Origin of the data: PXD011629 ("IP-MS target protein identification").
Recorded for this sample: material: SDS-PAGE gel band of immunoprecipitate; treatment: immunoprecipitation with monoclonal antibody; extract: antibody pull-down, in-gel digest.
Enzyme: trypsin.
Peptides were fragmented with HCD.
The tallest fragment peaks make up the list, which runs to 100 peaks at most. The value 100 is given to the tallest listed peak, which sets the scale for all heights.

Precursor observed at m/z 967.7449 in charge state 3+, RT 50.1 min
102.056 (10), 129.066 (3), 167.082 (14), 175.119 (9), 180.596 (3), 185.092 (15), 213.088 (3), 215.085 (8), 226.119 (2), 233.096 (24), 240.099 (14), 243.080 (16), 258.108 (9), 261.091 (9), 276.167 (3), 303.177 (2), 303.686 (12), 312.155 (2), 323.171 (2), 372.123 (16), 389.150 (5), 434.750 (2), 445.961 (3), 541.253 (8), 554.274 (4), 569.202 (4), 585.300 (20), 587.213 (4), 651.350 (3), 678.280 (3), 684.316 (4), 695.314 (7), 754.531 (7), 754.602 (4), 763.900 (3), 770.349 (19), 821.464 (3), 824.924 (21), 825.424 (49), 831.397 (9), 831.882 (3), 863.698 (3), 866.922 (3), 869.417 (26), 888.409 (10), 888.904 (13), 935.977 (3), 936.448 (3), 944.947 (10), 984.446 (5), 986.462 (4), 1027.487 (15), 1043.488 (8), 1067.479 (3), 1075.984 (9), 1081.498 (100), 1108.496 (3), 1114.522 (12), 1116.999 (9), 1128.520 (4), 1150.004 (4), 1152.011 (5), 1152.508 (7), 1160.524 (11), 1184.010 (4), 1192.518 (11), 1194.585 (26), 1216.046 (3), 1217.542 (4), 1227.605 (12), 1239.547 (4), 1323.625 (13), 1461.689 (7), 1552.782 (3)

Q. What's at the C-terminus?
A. Residue: arginine (R).

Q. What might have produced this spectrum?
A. EMEQSM[+15.9949]NM[+15.9949]LNSNHELPDVSEFMTR (99%)

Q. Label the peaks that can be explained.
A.
175.119 → y(1)
276.167 → y(2)
554.274 → y(4)
770.349 → y(6)
869.417 → y(7)
984.446 → y(8)
1081.498 → y(9)
541.253 → y(9)²⁺
1194.585 → y(10)
1323.625 → y(11)
888.409 → y(15)²⁺
944.947 → y(16)²⁺
1192.518 → y(20)²⁺
261.091 → b(2)
1160.524 → y(20)-CH4SO²⁺
1184.010 → y(20)-NH3²⁺
243.080 → b(2)-H2O
372.123 → b(3)-H2O
587.213 → b(5)-H2O
102.056 → a(1)
233.096 → a(2)
185.092 → int. PD-CO
213.088 → int. PD
240.099 → int. EQ-H2O
258.108 → int. EQ
312.155 → int. PDV
389.150 → int. MEQ
888.904 → y(15)²⁺ M+1
Probably co-isolated: GIDPPQVLSPDMVPPSER (2+), giving y(5) 585.300, y(9) 1027.487, y(10) 1114.522, y(11) 1227.605